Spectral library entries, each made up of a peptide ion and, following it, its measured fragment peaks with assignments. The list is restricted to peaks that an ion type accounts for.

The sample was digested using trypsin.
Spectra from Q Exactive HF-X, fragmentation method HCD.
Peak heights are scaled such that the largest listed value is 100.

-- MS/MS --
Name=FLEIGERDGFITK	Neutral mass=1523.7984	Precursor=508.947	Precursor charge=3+
120.083 (100) imm(F); 129.104 (22) y1-H2O+; 130.088 (13) y1-NH3+; 147.115 (24) y1+; 230.153 (4) y2-H2O+; 233.168 (53) a2+
248.164 (21) y2+; 261.163 (16) b2+; 511.774 (10) y9++; 568.317 (18) y10++; 623.833 (10) y11-H2O++; 632.839 (49) y11++
689.380 (21) y12++; 1017.507 (11) b9+
ID confidence: 99%

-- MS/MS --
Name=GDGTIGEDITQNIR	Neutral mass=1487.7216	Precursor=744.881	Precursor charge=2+
159.079 (4) GT internal; 171.115 (5) IG internal; 173.058 (4) b2+; 175.121 (11) y1+; 187.147 (11) TI-CO internal; 197.131 (6) TI-H2O internal
215.142 (8) TI internal; 228.137 (4) NI internal; 254.153 (6) GTI-H2O internal; 272.163 (4) GTI internal; 288.206 (4) y2+; 313.118 (32) b4-H2O+
325.191 (8) ITQ-H2O internal; 331.129 (21) b4+; 343.203 (6) ITQ internal; 402.254 (7) y3+; 416.219 (9) a5+; 426.204 (19) b5-H2O+
444.215 (5) b5+; 530.314 (7) y4+; 579.820 (5) y10++; 612.264 (20) b7-H2O+; 631.366 (23) y5+; 726.428 (24) y6-H2O+
858.404 (13) b9+; 859.477 (24) y7+; 959.453 (18) b10+; 988.521 (16) y8+; 1045.541 (100) y9+; 1087.518 (10) b11+
1158.628 (22) y10+
ID confidence: 99%

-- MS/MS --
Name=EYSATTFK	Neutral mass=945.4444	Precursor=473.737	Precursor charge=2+
102.057 (20) a1+; 129.104 (100) y1-H2O+; 130.088 (36) y1-NH3+; 136.078 (80) imm(Y); 147.115 (60) y1+; 265.122 (51) a2+
275.106 (21) b2-H2O+; 294.185 (34) y2+; 318.676 (15) y6-H2O++; 362.138 (19) b3-H2O+; 395.236 (27) y3+; 496.283 (59) y4+
567.321 (33) y5+; 636.345 (12) y6-H2O+; 654.355 (80) y6+
ID confidence: 99%

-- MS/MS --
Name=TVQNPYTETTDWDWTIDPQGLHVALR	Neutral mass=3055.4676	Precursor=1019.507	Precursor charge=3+
101.073 (32) imm(Q); 159.094 (25) imm(W); 173.131 (65) a2+; 175.122 (19) y1+; 201.126 (34) b2+; 215.117 (10) QN-CO internal
243.112 (44) QN internal; 329.185 (31) b3+; 359.245 (20) y3+; 443.229 (20) b4+; 458.313 (11) y4+; 495.801 (45) y9++
553.316 (10) y10++; 595.374 (20) y5+; 765.483 (13) y7+; 990.598 (100) y9+; 1062.541 (7) y18++; 1063.045 (12) y18++ 13C
1105.622 (36) y10+; 1177.597 (13) y20++; 1218.714 (15) y11+; 1299.136 (7) y22-NH3++; 1307.649 (21) y22++; 1308.147 (53) y22++ 13C
1319.769 (13) y12+; 1505.832 (9) y13+
ID confidence: 99%

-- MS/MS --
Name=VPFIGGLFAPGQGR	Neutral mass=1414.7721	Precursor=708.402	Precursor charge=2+
101.072 (4) imm(Q); 120.083 (31) imm(F); 169.136 (20) a2+; 175.121 (5) y1+; 197.131 (38) b2+; 217.137 (22) PF-CO internal
245.132 (44) PF internal; 344.201 (37) b3+; 358.218 (21) PFI internal; 415.238 (6) PFIG internal; 429.292 (13) a4+; 457.290 (9) b4+
472.262 (12) PFIGG internal; 514.280 (42) y5+; 571.330 (5) b6+; 585.318 (30) y6+; 658.869 (24) y13++; 732.390 (41) y7+
845.466 (9) y8+; 902.497 (26) y9+; 959.519 (100) y10+; 1072.599 (40) y11+; 1219.674 (25) y12+
ID confidence: 99%

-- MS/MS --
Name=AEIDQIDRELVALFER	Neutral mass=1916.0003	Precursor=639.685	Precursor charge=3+
102.057 (16) imm(E); 120.082 (14) imm(F); 173.095 (65) a2+; 175.122 (16) y1+; 201.090 (64) b2+; 451.234 (26) y3+
564.318 (26) y4+; 566.835 (26) y9++; 592.303 (11) b10++; 624.352 (11) y10++; 624.848 (13) y10++ 13C; 635.359 (57) y5+
680.884 (24) y11++; 734.426 (43) y6+; 744.919 (36) y12++; 745.421 (39) y12++ 13C; 802.439 (96) y13++; 850.465 (11) y14-NH3++
858.980 (100) y14++; 1070.518 (16) b9+; 1183.620 (13) b10+
ID confidence: 99%